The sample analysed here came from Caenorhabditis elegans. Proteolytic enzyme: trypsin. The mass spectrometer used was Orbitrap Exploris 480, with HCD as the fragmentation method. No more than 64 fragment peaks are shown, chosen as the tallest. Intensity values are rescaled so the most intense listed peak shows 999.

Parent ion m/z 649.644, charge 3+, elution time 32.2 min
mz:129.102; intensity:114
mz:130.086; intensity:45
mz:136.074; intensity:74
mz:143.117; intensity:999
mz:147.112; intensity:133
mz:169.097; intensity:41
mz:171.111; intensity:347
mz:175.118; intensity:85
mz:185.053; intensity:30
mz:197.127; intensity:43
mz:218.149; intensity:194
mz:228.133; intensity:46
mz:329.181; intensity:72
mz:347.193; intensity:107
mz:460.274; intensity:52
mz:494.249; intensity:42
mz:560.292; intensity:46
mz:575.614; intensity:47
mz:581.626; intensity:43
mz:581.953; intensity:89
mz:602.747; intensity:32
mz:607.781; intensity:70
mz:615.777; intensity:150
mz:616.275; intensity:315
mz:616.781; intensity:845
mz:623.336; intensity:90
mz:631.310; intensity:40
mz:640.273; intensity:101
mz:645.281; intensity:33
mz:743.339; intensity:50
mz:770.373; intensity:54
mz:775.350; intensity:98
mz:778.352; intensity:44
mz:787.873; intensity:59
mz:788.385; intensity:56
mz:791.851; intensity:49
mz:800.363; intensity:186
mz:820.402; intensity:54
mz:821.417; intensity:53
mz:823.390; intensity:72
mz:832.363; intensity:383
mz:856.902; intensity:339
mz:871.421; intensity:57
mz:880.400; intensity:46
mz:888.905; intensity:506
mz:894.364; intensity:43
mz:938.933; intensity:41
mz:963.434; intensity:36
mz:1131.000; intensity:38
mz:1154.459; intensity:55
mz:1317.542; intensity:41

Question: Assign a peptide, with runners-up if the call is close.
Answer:
1. AVINYRDDETM[+15.9949]YIEAK: secure, 99%

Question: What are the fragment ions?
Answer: {"129.102": "y1-H2O", "130.086": "y1-NH3", "136.074": "immonium Y", "143.117": "a2", "147.112": "y1", "171.111": "b2", "218.149": "y2", "228.133": "internal IN", "329.181": "y3-H2O", "347.193": "y3", "460.274": "y4", "623.336": "y5", "743.339": "y12-CH4SO^2", "770.373": "y6", "775.350": "y12^2", "800.363": "y13-CH4SO^2", "832.363": "y13^2", "856.902": "y14-CH4SO^2", "871.421": "y7", "880.400": "y14-NH3^2", "888.905": "y14^2"}

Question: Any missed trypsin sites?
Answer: 1 (after R6).

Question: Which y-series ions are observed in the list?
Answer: y1, y2, y3, y4, y5, y6, y7, y12, y13 and y14.

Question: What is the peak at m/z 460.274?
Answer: The peak at m/z 460.274 is the ion y4, which here means the last 4 residues (IEAK), charge 1+.

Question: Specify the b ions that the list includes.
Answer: b2.